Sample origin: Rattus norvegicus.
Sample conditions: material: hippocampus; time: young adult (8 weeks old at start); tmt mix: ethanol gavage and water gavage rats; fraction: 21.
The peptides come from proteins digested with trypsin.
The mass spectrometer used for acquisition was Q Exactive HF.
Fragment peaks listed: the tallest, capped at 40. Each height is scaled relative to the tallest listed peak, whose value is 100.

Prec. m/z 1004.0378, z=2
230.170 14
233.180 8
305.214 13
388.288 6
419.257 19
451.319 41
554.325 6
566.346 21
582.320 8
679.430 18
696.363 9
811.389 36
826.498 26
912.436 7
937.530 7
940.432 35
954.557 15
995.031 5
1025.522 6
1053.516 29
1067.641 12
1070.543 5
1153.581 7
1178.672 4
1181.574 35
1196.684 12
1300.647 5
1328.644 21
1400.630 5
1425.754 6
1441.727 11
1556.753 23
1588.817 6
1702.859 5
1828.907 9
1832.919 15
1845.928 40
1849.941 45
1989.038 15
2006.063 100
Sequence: [+304.2071]-NYNDELQFLDK[+304.2071]
Chance of being right: 99%
Cleavages seen: 10 of 10; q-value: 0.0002; Observed mass: 2006.061 Da; Order not shown by the fragments: none
Peak labels:
* 305.21 = tag ion
* 419.26 = b1
* 451.32 = y1
* 554.33 = a2
* 566.35 = y2
* 582.32 = b2
* 679.43 = y3
* 696.36 = b3
* 811.39 = b4
* 826.50 = y4
* 912.44 = a5
* 937.53 = y5-NH3
* 940.43 = b5
* 954.56 = y5
* 995.03 = p-H2O^2
* 1025.52 = a6
* 1053.52 = b6
* 1067.64 = y6
* 1153.58 = a7
* 1178.67 = y7-H2O
* 1181.57 = b7
* 1196.68 = y7
* 1300.65 = a8
* 1328.64 = b8
* 1425.75 = y9
* 1441.73 = b9
* 1556.75 = b10
* 1588.82 = y10